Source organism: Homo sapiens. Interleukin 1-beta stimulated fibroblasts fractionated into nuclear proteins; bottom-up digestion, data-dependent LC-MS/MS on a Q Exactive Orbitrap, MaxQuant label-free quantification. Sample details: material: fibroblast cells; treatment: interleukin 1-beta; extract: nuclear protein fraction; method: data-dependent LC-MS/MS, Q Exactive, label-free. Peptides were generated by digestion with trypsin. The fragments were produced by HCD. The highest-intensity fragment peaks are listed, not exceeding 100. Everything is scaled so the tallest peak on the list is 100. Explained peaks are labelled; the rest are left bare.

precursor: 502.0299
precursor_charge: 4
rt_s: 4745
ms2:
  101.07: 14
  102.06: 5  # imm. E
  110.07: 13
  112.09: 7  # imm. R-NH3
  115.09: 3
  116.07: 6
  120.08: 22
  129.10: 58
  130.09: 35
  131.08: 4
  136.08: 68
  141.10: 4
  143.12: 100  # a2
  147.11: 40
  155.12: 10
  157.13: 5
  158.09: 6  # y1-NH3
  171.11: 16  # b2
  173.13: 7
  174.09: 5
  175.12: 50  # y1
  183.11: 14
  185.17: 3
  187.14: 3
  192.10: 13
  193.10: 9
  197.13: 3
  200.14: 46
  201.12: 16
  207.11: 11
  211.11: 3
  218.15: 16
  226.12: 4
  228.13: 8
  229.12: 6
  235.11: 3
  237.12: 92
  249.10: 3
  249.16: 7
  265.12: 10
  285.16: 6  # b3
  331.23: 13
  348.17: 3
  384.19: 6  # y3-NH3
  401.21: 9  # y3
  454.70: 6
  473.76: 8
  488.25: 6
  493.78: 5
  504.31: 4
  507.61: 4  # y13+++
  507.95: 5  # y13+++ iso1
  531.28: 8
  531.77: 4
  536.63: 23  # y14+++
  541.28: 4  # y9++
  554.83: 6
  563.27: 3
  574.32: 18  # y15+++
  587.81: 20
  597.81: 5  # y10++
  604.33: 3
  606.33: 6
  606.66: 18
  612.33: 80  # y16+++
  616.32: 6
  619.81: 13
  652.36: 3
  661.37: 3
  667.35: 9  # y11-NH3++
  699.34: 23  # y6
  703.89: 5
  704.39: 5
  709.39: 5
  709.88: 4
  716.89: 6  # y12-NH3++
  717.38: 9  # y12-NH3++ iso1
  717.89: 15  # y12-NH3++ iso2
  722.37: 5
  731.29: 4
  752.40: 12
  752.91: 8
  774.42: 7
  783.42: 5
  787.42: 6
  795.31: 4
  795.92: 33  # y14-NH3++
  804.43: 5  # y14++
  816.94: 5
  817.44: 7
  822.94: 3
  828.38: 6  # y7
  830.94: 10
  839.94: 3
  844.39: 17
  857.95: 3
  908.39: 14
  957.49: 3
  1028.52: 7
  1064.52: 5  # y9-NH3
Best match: GLNISAVRLPREPSNPER
P(correct): 0.99
Mods: none
Formula: C85H145N29O27
Calculated mass: 2004.0865 Da
Precursor mass error: +2.0 ppm
Share of listed intensity explained: 35%
Bonds covered: 10 of 17
Protein: Eukaryotic translation initiation factor 4B (EIF4B, P23588)
Protein positions: 118-135
Neutral mass: 2004.090 Da